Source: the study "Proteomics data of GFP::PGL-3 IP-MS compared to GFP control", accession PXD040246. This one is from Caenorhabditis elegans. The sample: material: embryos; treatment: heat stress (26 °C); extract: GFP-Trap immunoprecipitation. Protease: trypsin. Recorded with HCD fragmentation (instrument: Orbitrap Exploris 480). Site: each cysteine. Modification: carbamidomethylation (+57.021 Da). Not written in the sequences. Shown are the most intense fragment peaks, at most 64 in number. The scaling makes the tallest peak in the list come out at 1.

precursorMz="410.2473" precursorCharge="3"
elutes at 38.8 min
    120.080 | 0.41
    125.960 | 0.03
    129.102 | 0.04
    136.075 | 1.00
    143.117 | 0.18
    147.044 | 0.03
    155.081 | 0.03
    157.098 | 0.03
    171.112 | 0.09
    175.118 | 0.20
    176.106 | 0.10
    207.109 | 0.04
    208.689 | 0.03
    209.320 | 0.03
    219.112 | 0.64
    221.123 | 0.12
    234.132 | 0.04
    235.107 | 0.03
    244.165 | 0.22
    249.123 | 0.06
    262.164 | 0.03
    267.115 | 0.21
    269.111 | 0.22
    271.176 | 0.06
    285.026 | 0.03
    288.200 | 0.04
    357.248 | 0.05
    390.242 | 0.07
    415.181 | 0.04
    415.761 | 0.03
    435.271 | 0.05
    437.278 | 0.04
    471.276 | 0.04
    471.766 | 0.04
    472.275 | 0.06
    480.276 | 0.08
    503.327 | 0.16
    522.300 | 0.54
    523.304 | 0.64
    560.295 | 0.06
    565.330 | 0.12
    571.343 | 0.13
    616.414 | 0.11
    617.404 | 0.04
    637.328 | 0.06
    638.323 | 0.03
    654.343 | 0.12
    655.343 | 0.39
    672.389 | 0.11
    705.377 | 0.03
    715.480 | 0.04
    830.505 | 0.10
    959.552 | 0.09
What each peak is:
175.118: y1 +R
390.242: y3 +SK
503.327: y4 +I
616.414: y5 +I
715.480: y6 +V
830.505: y7 +D
415.761: y7^2
959.552: y8 +E
480.276: y8^2
565.330: y10^2 +GI
157.098: b2 +VG
471.276: y8-H2O^2
471.766: y8-NH3^2
129.102: a2
Possible identities:
* VGIEDVIISKR [almost certain]
Mods: none
Matched intensity: 16%
Cleavages seen: 9 of 10
Neutral mass: 1227.720 Da
Order not fixed by the main ion series: S9-K10